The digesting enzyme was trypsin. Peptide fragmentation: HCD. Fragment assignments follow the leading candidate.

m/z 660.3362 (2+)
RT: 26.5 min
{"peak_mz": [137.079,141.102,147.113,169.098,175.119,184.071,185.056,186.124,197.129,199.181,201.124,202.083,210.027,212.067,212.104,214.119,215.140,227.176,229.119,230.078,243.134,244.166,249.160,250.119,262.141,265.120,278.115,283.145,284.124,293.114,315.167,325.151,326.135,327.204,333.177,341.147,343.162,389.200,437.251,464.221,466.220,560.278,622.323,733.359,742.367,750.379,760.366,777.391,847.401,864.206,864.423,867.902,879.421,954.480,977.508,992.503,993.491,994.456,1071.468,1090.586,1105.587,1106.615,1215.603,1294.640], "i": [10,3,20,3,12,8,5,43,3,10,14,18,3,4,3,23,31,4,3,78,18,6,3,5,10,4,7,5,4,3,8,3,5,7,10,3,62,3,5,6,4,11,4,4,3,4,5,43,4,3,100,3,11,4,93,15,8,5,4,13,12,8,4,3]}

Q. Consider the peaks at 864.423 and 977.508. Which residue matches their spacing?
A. Observed difference: 113.085. Matching residue: leucine or isoleucine (L/I). Residue mass: 113.084.

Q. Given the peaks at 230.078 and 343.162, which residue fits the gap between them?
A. Gap: 113.084 | Match: leucine or isoleucine (L/I) | Residue mass: 113.084

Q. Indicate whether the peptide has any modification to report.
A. No, none.

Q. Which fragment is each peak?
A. y1 +R (175.119); y3 +YV (437.251); y6 +PNE (777.391); y6²⁺ (389.200); y7 +S (864.423); y8 +I (977.508); y9 +I (1090.586); b2 +ND (230.078); b3 +I (343.162); y6-NH3 (760.366); y7-NH3 (847.401); b2-H2O (212.067); b3-H2O (325.151); b3-NH3 (326.135); b6-H2O (622.323); a2 (202.083); a3 (315.167); II-CO internal (199.181); IS internal (201.124); PN internal (212.104); II internal (227.176); DI internal (229.119); EY-CO internal (265.120); EY internal (293.114); PNE internal (341.147)

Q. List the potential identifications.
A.
1) NDIISPNEYVR, 99%
Probably co-isolated: NVIIEQSFGSPK, 2+, precursor 659.86. Ions: y1 (147.113); b2 (214.119); y2 (244.166); b3 (327.204); y7 (750.379); y8 (879.421); y9 (992.503); y10 (1105.587)